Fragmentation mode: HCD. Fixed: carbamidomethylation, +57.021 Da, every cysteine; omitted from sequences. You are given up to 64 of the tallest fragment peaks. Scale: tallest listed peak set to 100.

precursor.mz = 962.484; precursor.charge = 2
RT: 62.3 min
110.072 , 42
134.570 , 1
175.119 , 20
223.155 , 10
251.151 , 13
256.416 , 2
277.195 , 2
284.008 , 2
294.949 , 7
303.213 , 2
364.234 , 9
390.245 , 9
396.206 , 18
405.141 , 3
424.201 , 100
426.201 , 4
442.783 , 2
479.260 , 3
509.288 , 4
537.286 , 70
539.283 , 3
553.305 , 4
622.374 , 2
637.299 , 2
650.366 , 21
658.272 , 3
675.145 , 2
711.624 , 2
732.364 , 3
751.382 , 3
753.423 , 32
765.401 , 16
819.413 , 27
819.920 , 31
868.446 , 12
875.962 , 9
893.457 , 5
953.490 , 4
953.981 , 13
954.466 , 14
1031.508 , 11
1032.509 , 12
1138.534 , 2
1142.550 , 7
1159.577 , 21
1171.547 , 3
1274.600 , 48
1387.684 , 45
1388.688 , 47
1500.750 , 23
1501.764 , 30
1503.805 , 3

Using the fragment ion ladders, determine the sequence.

Taking the precursor at m/z 962.484 with its charge of 2+, we get a neutral mass of 1922.953 Da.

The y ladder begins at 19.018 (water plus a proton) and is read from the C-terminus:
y1 175.119: +156.101 = R
y2 303.213: +128.094 = K
y3 390.245: +87.032 = S
y4 553.305: +163.060 = Y
y6 753.423: +200.118 = a gap, perhaps L/I + S, or T + V
y7 868.446: +115.023 = D
y8 1031.508: +163.062 = Y
y9 1159.577: +128.069 = Q
y10 1274.600: +115.023 = D
y11 1387.684: +113.084 = L/I
y12 1500.750: +113.066 = L/I
Final y -> MH+: 423.21 = a stretch of undetermined residues

b ions read from the N-terminal end; the starting point is a proton (1.007):
b(n) 424.201: +423.194 = a stretch of undetermined residues
b(n) 537.286: +113.085 = L/I
b(n) 650.366: +113.080 = L/I
b(n) 765.401: +115.035 = D
b(n) 893.457: +128.056 = Q
b(n) 1171.547: +278.090 = a gap, perhaps D + Y, or F + M, or M + M(+15.99)

That gives {423.194}LLDQYD{200.118}YSKR; these steps do not settle the rest. Each L may be isoleucine.

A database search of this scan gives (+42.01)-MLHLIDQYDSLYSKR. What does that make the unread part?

Gap 423.194 -> (+42.01)-MLH (423.194)
Gap 200.118 -> SL (200.116)
Peptide mass: 1922.956 Da (calculated).

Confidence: confident, 99%
Matched peaks: 110.072: Imm-H; 175.119: y1; 223.155: int(LH-CO); 251.151: int(LH); 303.213: y2; 364.234: int(LHL); 390.245: y3; 396.206: a3; 424.201: b3; 479.260: int(HLID); 509.288: a4; 537.286: b4; 553.305: y4; 622.374: a5; 650.366: b5; 753.423: y6; 765.401: b6; 819.413: y13^2; 819.920: y13^2 13C; 868.446: y7; 875.962: y14^2; 893.457: b7; 953.490: precursor-H2O^2; 953.981: precursor-NH3^2; 1031.508: y8; 1032.509: y8 13C; 1142.550: y9-NH3; 1159.577: y9; 1171.547: b9; 1274.600: y10; 1387.684: y11; 1388.688: y11 13C; 1500.750: y12; 1501.764: y12 13C